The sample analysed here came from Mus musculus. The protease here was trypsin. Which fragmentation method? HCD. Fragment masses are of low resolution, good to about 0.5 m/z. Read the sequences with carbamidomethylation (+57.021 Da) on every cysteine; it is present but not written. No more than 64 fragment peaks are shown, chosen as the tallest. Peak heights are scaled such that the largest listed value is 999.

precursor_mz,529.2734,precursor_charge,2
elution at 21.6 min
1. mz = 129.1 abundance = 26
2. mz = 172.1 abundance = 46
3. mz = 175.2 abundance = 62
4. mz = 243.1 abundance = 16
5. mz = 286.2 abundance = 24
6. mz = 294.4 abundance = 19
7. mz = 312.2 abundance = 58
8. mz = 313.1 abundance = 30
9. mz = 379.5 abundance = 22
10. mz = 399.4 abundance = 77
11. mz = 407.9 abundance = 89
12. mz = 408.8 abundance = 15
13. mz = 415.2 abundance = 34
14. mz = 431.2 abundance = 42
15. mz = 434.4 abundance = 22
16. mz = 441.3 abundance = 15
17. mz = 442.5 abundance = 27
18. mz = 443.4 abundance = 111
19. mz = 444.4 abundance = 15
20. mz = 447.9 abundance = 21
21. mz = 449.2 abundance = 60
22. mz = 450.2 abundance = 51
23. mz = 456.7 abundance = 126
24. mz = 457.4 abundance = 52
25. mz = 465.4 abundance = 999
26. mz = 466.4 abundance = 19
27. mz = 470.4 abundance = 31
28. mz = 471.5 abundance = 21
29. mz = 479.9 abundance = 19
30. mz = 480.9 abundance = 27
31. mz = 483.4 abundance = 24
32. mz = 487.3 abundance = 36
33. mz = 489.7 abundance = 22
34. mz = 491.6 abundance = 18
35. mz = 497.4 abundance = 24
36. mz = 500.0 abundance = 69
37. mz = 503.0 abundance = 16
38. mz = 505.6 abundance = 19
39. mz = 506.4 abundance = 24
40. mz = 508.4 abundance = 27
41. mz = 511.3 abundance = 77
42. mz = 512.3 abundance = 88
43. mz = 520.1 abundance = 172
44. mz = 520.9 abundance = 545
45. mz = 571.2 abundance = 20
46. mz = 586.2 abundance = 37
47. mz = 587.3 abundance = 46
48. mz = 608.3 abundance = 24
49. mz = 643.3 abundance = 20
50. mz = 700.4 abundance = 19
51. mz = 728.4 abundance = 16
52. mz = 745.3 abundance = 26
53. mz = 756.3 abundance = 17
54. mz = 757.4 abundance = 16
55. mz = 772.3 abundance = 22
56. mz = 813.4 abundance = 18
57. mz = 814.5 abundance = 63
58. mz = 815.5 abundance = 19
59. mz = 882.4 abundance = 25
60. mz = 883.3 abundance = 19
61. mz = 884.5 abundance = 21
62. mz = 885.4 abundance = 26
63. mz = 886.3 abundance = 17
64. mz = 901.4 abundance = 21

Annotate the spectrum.
487.3  y4
643.3  y5 +R
772.3  y6 +E
901.4  y7 +E
286.2  b2 +RE
415.2  b3 +E
571.2  b4 +R
456.7  b7++ +PEN
884.5  y7-NH3
520.1  parent-H2O++

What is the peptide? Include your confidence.
1) REERPENK, firm

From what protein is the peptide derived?
Protein PRRC2C (Prrc2c, Q3TLH4), residues 1262 to 1269.

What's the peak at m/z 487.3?
The ion observed at m/z 487.3 is y4. It represents the last 4 residues (PENK), charge 1+.

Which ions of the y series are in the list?
y4, y5, y6 and y7.

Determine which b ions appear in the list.
b2, b3, b4 and b7.